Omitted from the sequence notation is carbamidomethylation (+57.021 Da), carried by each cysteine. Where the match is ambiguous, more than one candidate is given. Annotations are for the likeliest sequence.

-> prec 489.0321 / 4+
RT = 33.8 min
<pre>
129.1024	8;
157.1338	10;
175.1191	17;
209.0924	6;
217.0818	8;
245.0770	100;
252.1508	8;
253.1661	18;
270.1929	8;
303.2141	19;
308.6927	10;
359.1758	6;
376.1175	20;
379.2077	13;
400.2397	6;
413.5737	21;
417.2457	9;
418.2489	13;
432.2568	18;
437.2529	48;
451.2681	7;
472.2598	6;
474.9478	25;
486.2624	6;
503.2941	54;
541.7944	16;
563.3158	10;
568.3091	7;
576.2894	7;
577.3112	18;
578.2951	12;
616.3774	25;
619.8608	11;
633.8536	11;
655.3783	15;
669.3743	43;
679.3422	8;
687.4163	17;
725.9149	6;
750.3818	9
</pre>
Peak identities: 175.1191: y1 | 303.2141: y2 | 432.2568: y3 | 503.2941: y4 | 252.1508: y4++ | 616.3774: y5 | 308.6927: y5++ | 687.4163: y6 | 541.7944: b9++ | 577.3112: b10++ | 633.8536: b11++ | 669.3743: b12++ | 725.9149: b13++ | 486.2624: y4-NH3 | 655.3783: y12-NH3++ | 568.3091: b10-H2O++
Assignment: DQARRNNVKALALAEKR - 0.99
Modifications: none
Mass error: -1.8 ppm
Bond coverage: 8 of 16
Protein match: 60S ribosomal protein L4 (LOC113508986, A0A7E5X5U8)
Protein positions: 345-361
Species: Trichoplusia ni
Neutral mass: 1952.099 Da
Cleavage: one end was not made by the enzyme
Stretches of unproven order: D1-K9

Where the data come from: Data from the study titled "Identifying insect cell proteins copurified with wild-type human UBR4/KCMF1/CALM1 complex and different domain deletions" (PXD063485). Material from Trichoplusia ni was analysed. Sample conditions: strain: High Five cells; material: purified recombinant human UBR4/KCMF1/CALM1 complex with copurified insect proteins; extract: HisTrap affinity and size-exclusion purification. Digestion was done with Asp-N. Run on Orbitrap Exploris 480, fragmented with HCD.